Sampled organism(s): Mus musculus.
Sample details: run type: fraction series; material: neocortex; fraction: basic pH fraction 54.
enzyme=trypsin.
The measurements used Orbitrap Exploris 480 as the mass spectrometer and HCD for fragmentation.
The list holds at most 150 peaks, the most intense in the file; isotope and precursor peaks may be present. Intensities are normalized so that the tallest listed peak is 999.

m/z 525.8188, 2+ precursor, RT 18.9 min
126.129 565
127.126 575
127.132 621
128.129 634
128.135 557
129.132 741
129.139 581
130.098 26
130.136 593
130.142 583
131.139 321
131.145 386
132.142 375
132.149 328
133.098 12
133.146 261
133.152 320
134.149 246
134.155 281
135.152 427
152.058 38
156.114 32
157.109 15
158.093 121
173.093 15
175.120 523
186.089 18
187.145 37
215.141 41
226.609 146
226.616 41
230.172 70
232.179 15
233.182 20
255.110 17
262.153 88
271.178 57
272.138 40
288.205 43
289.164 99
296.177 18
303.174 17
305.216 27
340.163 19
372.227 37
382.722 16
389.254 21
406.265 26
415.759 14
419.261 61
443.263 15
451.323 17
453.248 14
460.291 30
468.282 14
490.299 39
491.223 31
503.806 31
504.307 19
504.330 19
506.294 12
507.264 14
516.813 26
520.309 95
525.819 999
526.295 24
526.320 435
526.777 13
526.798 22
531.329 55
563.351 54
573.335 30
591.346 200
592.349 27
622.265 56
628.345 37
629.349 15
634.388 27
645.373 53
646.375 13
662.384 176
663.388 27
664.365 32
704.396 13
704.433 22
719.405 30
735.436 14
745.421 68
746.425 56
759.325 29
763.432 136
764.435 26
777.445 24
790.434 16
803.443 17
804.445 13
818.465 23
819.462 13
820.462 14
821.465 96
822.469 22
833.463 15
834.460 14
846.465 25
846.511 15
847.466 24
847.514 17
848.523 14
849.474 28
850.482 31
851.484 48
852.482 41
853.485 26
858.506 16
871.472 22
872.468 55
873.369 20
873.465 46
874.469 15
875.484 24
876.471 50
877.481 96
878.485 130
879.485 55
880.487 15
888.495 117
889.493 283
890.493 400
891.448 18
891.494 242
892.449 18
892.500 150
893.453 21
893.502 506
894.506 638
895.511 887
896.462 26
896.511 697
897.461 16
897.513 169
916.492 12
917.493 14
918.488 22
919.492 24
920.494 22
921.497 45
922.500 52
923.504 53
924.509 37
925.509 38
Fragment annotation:
175.12  y1
288.21  y2
389.25  y3
460.29  y4
531.33  y5
645.37  y6
406.27  b1
520.31  b2
591.35  b3
662.38  b4
763.43  b5
157.11  y1-H2O
158.09  y1-NH3
271.18  y2-NH3
372.23  y3-NH3
443.26  y4-NH3
628.35  y6-NH3
573.34  b3-H2O
745.42  b5-H2O
858.51  b6-H2O
563.35  a3
634.39  a4
735.44  a5
516.81  prec-H2O^2
525.82  prec^2
305.22  intact tag
126.13  reporter ion
127.13  reporter ion
127.13  reporter ion
128.13  reporter ion
128.14  reporter ion
129.13  reporter ion
129.14  reporter ion
130.14  reporter ion
130.14  reporter ion
131.14  reporter ion
131.15  reporter ion
132.14  reporter ion
132.15  reporter ion
133.15  reporter ion
133.15  reporter ion
134.15  reporter ion
134.16  reporter ion
135.15  reporter ion
526.32  prec^2 iso1
592.35  b3 iso1
629.35  y6-NH3 iso1
646.38  y6 iso1
663.39  b4 iso1
746.43  b5-H2O iso1
764.44  b5 iso1
Plausible peptides: {"[TMTpro]-TNAATLR": 0.99}
Modified residues: a TMTpro tag on the N-terminus | Chemical formula: C38[13C]7H80N12[15N]2O14 | Precursor error: +7.3 ppm | Intensity explained: 63% | Bond coverage: 6 of 6 | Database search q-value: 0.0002 | Protein: Zinc finger ZZ-type and EF-hand domain-containing protein 1 (Zzef1, Q5SSH7) | Residues: 1928-1934 | Neutral mass: 1049.623 Da | Order taken from the database: none